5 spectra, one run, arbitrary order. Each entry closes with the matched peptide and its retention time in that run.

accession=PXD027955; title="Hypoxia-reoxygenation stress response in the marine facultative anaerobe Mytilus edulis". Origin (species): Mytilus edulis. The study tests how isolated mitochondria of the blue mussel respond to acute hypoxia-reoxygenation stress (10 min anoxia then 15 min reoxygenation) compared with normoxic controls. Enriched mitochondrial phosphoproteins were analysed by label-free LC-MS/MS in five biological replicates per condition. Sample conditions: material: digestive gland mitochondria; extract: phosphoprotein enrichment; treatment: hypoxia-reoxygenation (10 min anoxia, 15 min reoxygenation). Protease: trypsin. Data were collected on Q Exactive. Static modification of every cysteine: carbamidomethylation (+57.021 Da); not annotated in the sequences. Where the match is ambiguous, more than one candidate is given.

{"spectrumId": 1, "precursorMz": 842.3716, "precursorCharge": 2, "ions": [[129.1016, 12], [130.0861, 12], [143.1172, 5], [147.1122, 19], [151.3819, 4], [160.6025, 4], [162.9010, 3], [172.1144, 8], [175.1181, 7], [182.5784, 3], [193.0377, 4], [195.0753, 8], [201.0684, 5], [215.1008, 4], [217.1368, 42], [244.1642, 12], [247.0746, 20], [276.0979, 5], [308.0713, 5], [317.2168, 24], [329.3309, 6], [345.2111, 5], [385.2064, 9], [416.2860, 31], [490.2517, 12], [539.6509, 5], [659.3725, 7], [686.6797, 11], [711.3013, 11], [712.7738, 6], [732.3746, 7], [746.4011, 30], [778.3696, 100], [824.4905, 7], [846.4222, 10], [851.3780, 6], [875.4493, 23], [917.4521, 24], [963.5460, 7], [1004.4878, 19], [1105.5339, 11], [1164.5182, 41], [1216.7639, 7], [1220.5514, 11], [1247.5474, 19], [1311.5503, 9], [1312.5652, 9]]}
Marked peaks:
ion	m/z
y_1	147.1122
y_3	317.2168
y_4	416.2860
y_6	659.3725
y_7	746.4011
y_8	875.4493
y_9	1004.4878
y_10	1164.5182
y_11	1311.5503
y_1-H2O	129.1016
y_1-NH3	130.0861
y_11-CH4SO	1247.5474
y_12-H2O(2+)	711.3013
a_2	217.1368
int(DV)	215.1008
int(M[Oxidation]C)	308.0713
int(DVGI)	385.2064
Candidate: MLQM[Oxidation]CEESQDVGIK
Match confidence: 0.98
Other possibilities: -
RT (min): 57.0

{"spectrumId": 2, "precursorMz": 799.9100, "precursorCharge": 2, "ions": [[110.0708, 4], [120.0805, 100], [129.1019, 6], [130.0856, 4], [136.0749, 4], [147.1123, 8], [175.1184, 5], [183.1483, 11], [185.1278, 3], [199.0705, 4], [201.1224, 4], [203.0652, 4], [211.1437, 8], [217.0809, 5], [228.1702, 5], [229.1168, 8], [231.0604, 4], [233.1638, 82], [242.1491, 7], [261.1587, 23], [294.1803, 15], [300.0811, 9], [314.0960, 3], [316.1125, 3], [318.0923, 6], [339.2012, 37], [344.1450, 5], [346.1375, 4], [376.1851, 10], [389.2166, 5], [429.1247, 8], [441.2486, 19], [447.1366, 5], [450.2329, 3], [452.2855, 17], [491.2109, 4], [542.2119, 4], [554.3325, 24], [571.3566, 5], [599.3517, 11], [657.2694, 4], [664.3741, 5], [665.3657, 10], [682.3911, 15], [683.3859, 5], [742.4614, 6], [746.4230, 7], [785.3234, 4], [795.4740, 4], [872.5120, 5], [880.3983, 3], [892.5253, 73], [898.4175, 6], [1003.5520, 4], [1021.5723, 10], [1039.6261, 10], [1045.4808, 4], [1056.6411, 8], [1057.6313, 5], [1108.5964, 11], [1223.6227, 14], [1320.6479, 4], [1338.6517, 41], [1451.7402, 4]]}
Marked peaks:
ion	m/z
y_1	147.1123
y_2	294.1803
y_3	441.2486
y_4	554.3325
y_5	682.3911
y_6	795.4740
y_7	892.5253
y_8	1021.5723
y_9	1108.5964
y_10	1223.6227
y_11	1338.6517
y_12	1451.7402
b_2	261.1587
b_3	376.1851
b_4	491.2109
b_9	1045.4808
y_1-H2O	129.1019
y_1-NH3	130.0856
y_5-NH3	665.3657
y_8-H2O	1003.5520
y_11-H2O	1320.6479
a_2	233.1638
int(PI-CO)	183.1483
int(SE-H2O)	199.0705
int(LD-CO)	201.1224
int(DS)	203.0652
int(PI)	211.1437
int(SE)	217.0809
int(LD)	229.1168
int(DD)	231.0604
int(IQ)	242.1491
int(DDS-H2O)	300.0811
int(DDS)	318.0923
int(PIQ)	339.2012
int(LDD)	344.1450
int(QLF)	389.2166
int(DDSE)	447.1366
int(PIQL)	452.2855
int(PIQLF)	599.3517
int(PIQLFF)	746.4230
F immonium	120.0805
Candidate: FLDDSEPIQLFFK
Match confidence: 0.99
Other possibilities: -
RT (min): 146.0

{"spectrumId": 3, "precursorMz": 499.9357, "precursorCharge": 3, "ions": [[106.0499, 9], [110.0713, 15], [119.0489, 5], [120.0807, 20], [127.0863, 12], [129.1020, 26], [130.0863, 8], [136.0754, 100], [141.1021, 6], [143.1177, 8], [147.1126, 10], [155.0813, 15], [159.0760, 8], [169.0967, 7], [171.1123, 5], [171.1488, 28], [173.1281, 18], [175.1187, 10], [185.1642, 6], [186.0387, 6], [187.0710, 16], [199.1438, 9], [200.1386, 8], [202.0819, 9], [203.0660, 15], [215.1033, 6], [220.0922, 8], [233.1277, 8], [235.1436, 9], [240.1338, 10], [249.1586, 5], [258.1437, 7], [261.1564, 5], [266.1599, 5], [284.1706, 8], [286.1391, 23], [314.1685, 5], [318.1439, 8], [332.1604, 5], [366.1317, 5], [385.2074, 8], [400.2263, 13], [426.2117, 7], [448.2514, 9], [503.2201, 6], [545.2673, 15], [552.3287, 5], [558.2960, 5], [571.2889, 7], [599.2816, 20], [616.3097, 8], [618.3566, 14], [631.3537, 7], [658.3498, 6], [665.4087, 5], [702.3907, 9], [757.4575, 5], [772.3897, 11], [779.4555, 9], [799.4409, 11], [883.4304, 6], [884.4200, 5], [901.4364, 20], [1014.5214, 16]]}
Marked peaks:
ion	m/z
y_1	147.1126
y_2	284.1706
y_5	545.2673
y_6	658.3498
y_7	772.3897
y_8	901.4364
y_9	1014.5214
b_2	199.1438
b_3	314.1685
b_4	385.2074
y_1-H2O	129.1020
y_1-NH3	130.0863
y_2-H2O	266.1599
y_8-H2O	883.4304
a_2	171.1488
int(VDA)	286.1391
H immonium	110.0713
Candidate: VVDAVIENLSSSHK
Match confidence: 0.99
Other possibilities: -
RT (min): 69.5

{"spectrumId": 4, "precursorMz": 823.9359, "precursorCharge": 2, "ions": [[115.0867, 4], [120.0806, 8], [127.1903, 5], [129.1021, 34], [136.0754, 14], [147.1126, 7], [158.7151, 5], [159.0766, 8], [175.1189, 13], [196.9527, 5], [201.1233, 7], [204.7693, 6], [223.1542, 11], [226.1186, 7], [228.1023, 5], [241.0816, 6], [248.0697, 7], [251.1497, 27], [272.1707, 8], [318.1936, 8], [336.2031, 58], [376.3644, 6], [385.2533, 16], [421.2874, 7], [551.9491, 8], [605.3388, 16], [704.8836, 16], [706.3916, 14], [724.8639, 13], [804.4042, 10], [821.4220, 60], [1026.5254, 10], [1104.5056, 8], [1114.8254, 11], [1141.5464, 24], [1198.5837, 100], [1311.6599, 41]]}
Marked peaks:
ion	m/z
y_1	175.1189
y_2	272.1707
y_9	1026.5254
y_10	1141.5464
y_11	1198.5837
y_12	1311.6599
y_13(2+)	724.8639
b_3	336.2031
b_3-H2O	318.1936
int(HL-CO)	223.1542
int(HL)	251.1497
Candidate: VVHLGDQLEGVNNPR
Match confidence: 0.99
Other possibilities: -
RT (min): 63.1

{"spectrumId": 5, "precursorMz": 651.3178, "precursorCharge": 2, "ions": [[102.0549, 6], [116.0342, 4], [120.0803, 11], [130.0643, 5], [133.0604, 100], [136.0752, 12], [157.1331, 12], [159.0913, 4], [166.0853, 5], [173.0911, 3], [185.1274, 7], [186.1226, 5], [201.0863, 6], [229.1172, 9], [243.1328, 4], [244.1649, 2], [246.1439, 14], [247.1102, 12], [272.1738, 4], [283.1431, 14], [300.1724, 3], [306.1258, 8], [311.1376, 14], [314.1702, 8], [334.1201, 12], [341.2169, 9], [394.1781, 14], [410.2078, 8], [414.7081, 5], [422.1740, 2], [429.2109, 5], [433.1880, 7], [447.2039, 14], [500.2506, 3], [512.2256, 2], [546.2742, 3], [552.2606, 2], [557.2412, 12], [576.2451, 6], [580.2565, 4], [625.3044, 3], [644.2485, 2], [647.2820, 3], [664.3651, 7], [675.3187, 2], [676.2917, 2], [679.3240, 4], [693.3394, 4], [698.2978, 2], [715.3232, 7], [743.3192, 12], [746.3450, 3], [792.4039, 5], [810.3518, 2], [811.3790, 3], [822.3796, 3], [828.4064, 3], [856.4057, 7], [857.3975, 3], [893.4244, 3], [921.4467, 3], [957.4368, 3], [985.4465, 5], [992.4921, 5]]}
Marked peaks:
ion	m/z
y_1	133.0604
y_2	246.1439
b_2	311.1376
b_3	410.2078
b_4	557.2412
b_5	743.3192
b_6	856.4057
b_7	985.4465
y_1-NH3	116.0342
y_2-NH3	229.1172
b_5-CH4SO	679.3240
b_6-CH4SO	792.4039
b_7-CH4SO	921.4467
a_2	283.1431
a_5	715.3232
a_6	828.4064
int(AL-CO)	157.1331
int(EA-CO)	173.0911
int(AL)	185.1274
int(EA)	201.0863
int(LE)	243.1328
int(VM[Oxidation])	247.1102
int(WL-CO)	272.1738
int(WL)	300.1724
int(M[Oxidation]W-CO)	306.1258
int(LEA)	314.1702
int(M[Oxidation]W)	334.1201
int(FVM[Oxidation])	394.1781
int(WLE)	429.2109
int(VM[Oxidation]W)	433.1880
int(M[Oxidation]WL)	447.2039
int(WLEA)	500.2506
int(VM[Oxidation]WL)	546.2742
int(M[Oxidation]WLE)	576.2451
int(FVM[Oxidation]W)	580.2565
E immonium	102.0549
F immonium	120.0803
Y immonium	136.0752
W immonium	159.0913
Candidate: YFVM[Oxidation]WLEALN
Match confidence: 0.99
Other possibilities: -
RT (min): 147.9